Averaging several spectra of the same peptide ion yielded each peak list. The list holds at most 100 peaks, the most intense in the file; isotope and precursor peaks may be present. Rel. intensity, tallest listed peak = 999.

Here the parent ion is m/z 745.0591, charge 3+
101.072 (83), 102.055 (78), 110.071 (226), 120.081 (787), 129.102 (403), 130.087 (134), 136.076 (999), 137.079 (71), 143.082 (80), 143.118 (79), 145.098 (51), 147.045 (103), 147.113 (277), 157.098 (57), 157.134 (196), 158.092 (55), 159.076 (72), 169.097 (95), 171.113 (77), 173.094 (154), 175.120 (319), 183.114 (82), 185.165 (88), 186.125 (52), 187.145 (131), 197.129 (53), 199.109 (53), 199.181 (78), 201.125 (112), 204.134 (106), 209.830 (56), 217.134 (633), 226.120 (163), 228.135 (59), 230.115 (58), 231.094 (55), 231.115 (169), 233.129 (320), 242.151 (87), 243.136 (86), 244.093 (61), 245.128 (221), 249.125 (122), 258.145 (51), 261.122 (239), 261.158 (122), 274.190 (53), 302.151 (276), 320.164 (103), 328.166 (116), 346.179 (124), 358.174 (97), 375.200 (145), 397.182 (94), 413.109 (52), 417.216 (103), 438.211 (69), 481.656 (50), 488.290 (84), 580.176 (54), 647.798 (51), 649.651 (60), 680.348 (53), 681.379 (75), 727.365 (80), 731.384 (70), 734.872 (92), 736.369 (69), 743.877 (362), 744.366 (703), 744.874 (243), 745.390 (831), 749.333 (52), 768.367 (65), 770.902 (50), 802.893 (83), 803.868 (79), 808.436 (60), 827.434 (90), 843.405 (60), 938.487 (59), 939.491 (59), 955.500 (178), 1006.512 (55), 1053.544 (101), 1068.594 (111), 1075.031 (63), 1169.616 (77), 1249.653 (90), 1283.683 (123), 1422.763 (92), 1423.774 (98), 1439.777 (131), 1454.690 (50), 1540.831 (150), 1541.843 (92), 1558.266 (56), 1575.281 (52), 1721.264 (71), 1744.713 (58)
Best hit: YPFTAITGVNTLFNALLNNK with a sodium ion in place of a proton (+21.982 Da) (unlocalised)
Conf.: 0.99
Fragment matches:
ion	m/z
Y immonium	136.08
F immonium	120.08
a2	233.13
internal FTA-H2O	302.15
b2	261.12
y8	955.50
y14	1540.83
internal LFN	375.20
y13	1439.78
internal PFT	346.18
y11	1283.68
internal PFT-H2O	328.17
y9	1068.59
internal PFTA	417.22
internal FTA	320.16
y13-NH3+i	1423.77
y1	169.10
y3	397.18
y13-NH3	1422.76
y14+i	1541.84
y15^2	827.43
y10	1169.62
Y immonium+i	137.08
y7	808.44
y8-NH3+i	939.49
y8-NH3	938.49
internal TGV	258.15
y14^2	770.90

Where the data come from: The material is from Escherichia coli. For these spectra the fragmentation method was HCD.